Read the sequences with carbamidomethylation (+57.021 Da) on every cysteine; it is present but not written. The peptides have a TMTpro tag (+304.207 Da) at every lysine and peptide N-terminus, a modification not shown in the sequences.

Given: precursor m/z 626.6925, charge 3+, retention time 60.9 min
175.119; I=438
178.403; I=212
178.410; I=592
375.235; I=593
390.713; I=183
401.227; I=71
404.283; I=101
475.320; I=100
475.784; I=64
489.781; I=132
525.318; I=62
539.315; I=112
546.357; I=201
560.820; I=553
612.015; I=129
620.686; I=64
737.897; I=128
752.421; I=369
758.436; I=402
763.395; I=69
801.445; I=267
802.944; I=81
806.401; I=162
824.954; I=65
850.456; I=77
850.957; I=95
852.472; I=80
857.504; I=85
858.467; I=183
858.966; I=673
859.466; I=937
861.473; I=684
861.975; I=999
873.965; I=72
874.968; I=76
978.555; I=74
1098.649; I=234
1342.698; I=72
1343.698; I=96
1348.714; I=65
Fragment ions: -
Likeliest peptide: unknown

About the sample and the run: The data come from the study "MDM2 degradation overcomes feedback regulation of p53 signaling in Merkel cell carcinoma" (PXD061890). This one is from Homo sapiens. Digested with trypsin. Setup: Orbitrap Fusion Lumos, HCD.